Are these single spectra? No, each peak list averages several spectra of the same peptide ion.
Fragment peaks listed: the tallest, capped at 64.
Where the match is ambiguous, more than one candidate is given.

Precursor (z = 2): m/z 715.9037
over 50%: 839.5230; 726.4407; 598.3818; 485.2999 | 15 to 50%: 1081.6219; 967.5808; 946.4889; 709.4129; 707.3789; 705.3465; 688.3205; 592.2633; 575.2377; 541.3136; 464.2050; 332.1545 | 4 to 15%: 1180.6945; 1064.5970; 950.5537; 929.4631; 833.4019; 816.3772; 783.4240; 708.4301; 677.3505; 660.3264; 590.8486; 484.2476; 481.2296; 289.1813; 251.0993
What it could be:
* YSVNQLQLPVAAK (firm, 99%)
Elemental formula: C65H107N17O19 | Bonds covered: 8 of 12
Matched peaks:
- 251.0993: b2
- 289.1813: y3
- 332.1545: b3-H2O
- 464.2050: b4
- 484.2476: int. NQLQ
- 485.2999: y5
- 541.3136: y10^2+
- 575.2377: b5-NH3
- 590.8486: y11^2+
- 592.2633: b5
- 598.3818: y6
- 677.3505: a6
- 688.3205: b6-NH3
- 705.3465: b6
- 707.3789: precursor-NH3^2+
- 709.4129: y7-NH3
- 726.4407: y7
- 816.3772: b7-NH3
- 833.4019: b7
- 839.5230: y8
- 929.4631: b8-NH3
- 946.4889: b8
- 950.5537: y9-NH3
- 967.5808: y9
- 1064.5970: y10-NH3
- 1081.6219: y10
- 1180.6945: y11

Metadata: The sample derives from Zea mays. Fragment ions were generated by CID.